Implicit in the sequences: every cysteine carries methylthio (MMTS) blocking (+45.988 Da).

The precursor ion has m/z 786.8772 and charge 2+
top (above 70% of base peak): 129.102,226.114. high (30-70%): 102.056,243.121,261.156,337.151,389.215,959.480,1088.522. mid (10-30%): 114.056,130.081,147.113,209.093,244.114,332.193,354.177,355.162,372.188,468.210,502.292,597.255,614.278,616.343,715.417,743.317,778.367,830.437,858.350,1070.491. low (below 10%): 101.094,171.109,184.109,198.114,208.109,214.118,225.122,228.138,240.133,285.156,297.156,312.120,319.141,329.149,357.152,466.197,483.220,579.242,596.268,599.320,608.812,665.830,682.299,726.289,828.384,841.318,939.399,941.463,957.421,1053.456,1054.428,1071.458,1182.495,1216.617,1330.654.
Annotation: 102.06 = imm(E), 114.06 = b1, 129.10 = y1-H2O, 147.11 = y1, 214.12 = int(VN), 261.16 = y2, 285.16 = int(NLG), 329.15 = a3, 332.19 = y3, 372.19 = y4-NH3, 389.22 = y4, 468.21 = b4-NH3, 596.27 = b5-H2O, 597.26 = b5-NH3, 599.32 = y6-NH3, 608.81 = y11(2+), 614.28 = b5, 616.34 = y6, 665.83 = y12(2+), 715.42 = y7, 726.29 = b6-NH3, 743.32 = b6, 778.37 = precursor-NH3(2+), 830.44 = y8, 841.32 = b7-NH3, 858.35 = b7, 939.40 = b8-H2O, 941.46 = y9-H2O, 957.42 = b8, 959.48 = y9, 1053.46 = b9-H2O, 1054.43 = b9-NH3, 1071.46 = b9, 1088.52 = y10, 1216.62 = y11, 1330.65 = y12
Putative peptide: (ac)-AENKEEDVNLGANK
Estimated confidence: high, 99%
Lower-ranked matches: none close
Mods: acetylation on the N-terminus
Elemental formula: C64H105N19O27
Calculated monoisotopic mass: 1571.7427 Da
Intensity explained: 64%
Bonds covered: 13 of 13
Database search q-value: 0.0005
Precursor neutral mass: 1571.740 Da

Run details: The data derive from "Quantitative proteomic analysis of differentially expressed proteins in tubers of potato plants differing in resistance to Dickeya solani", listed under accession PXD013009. Derived from Solanum tuberosum. Recorded for this sample: material: tuber tissue. Digest: trypsin. Instrument: Q Exactive.